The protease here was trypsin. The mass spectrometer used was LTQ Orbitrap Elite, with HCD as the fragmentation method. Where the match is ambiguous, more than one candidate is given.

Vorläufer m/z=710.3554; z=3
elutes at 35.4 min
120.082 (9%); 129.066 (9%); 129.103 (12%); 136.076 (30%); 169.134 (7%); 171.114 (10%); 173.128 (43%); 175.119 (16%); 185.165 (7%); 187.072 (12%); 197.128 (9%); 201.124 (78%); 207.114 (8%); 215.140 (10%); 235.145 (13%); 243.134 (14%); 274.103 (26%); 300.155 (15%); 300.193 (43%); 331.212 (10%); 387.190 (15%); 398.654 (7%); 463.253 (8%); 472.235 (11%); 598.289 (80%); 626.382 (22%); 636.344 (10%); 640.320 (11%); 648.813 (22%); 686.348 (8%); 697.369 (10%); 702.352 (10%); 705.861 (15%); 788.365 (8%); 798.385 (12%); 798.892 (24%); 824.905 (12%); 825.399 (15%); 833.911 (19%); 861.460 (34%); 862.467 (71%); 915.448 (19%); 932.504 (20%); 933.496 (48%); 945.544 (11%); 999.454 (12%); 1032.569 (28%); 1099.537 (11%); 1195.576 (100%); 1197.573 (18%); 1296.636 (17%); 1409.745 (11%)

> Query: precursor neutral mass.
First m/z − 1.00728, then × 3: 2128.044 Da.

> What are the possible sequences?
SLVYAGELTPVQ[+0.9840]TEHGDGVR [95%]

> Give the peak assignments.
y(11): 1195.576
y(11)^2: 598.289
b(2): 201.124
b(3): 300.193
a(2): 173.128
Imm-Y: 136.076
y(12)^2: 648.813
y(17)^2: 915.448
y(16)^2: 833.911
y(12): 1296.636
y(1): 175.119
internal GEL: 300.155
y(16)-17^2: 825.399
internal EL: 243.134
y(15)^2: 798.385
y(9): 999.454
internal GE: 187.072
y(16)-18^2: 824.905
y(6): 640.320
internal LT: 215.140
y(3): 331.212
b(7)-18: 702.352
internal AG: 129.066
internal PV: 197.128
b(4): 463.253
internal PV-28: 169.134

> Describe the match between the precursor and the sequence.
Expected m/z 710.3552; deviation +0.3 ppm.

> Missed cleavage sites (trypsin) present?
Missed sites: 0.

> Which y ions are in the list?
y1, y3, y6, y9, y11, y12, y15, y16 and y17.